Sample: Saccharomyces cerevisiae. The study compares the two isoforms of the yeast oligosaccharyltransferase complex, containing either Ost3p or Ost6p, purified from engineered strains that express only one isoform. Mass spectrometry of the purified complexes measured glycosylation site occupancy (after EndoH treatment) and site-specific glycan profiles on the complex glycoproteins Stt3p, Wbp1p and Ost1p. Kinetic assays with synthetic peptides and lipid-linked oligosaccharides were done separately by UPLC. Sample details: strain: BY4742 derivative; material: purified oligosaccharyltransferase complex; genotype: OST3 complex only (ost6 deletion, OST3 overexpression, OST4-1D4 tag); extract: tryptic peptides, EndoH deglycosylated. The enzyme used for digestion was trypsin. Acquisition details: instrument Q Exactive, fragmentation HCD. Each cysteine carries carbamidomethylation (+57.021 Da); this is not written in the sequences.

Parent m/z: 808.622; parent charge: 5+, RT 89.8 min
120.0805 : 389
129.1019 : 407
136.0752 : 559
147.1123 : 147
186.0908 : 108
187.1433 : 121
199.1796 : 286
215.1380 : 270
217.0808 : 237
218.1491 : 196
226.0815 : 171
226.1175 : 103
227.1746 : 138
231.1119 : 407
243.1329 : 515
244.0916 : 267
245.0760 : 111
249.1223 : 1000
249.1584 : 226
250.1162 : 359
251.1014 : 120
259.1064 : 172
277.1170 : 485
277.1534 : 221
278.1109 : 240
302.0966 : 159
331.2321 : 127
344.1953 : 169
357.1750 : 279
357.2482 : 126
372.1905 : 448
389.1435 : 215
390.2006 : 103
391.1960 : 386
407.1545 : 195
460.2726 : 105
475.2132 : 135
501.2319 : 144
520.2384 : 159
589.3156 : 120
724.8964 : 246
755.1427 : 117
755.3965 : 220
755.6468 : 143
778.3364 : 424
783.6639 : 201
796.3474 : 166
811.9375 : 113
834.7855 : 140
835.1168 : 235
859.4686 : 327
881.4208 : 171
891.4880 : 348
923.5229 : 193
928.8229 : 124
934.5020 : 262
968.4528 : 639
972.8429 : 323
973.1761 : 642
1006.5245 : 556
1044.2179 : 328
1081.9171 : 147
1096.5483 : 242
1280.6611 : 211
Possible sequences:
1) EFLENYLLTDEGLEAVNKDKPLGAVALKSYEEELAK - near certain
Modifications: none
Molecular formula: C182H288N42O61
Calculated mass: 4038.0725 Da
Share of listed intensity explained: 87%
Bonds covered: 20 of 35
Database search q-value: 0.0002
Protein match: Maltose/maltodextrin-binding periplasmic protein (malE, P0AEX9)
Taxon: Escherichia coli
Observed mass: 4038.074 Da
Explained peaks: a2 at 249.12; y27^3+i at 973.18; y8 at 968.45; immonium Y at 136.08; y28^3 at 1006.52; internal-LE at 243.13; b2 at 277.12; b3-H2O at 372.19; b6-H2O at 778.34; y1-H2O at 129.10; immonium F at 120.08; internal-NYL at 391.20; internal-NY-CO at 250.12; y25^3 at 891.49; y29^3 at 1044.22; y16^2 at 859.47; y27^3 at 972.84; internal-LL-CO at 199.18; internal-LEN at 357.18; internal-LT at 215.14; internal-EN at 244.09; y26^3 at 934.50; y9 at 1096.55; internal-NY at 278.11; internal-TD at 217.08; y23^3+i at 835.12; internal-YL-CO at 249.16; internal-YL at 277.15; internal-ENY-H2O at 389.14; y11 at 1280.66; y2 at 218.15; internal-ENY at 407.15; y17^2 at 923.52; b2-H2O at 259.11; y7 at 881.42; internal-EN-H2O at 226.08; b6 at 796.35; internal-LENY at 520.24; internal-DEG at 302.10; y1 at 147.11; y30^3 at 1081.92; b4-H2O at 501.23; y23^3 at 834.79; internal-LL at 227.17; y3 at 331.23; internal-LT-CO at 187.14; y5 at 589.32; internal-SY at 251.10; internal-DE at 245.08; y4 at 460.27; b3 at 390.20